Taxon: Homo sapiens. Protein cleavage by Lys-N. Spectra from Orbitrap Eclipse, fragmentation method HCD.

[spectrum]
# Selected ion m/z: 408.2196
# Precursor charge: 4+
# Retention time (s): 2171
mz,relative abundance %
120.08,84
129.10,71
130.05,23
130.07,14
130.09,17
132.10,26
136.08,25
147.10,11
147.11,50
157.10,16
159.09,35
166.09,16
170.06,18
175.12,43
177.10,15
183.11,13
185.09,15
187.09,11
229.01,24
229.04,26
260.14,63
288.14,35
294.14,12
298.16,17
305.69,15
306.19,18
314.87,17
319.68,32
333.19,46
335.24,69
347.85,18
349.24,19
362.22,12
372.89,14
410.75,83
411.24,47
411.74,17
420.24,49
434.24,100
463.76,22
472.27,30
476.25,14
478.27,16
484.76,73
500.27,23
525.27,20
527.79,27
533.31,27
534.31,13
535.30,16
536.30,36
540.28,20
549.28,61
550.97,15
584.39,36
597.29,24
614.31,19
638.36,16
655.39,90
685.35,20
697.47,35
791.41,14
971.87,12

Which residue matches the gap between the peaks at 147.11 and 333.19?
Delta = 186.08; match: tryptophan (W) (residue mass 186.08).

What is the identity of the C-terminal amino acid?
K (lysine).

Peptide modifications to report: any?
The answer is no.

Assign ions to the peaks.
434.24 [y3]; 655.39 [b5]; 484.76 [b8++]; 129.10 [y1-H2O]; 549.28 [b9++]; 147.11 [y1]; 420.24 [b7++]; 333.19 [y2]; 159.09 [immonium W]; 319.68 [b5-NH3++]; 533.31 [y4]; 540.28 [b9-H2O++]; 130.09 [y1-NH3]; 638.36 [b5-NH3]; 476.25 [b8-NH3++]

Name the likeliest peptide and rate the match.
1. KRELQPSEEVTWK (confidence 0.99)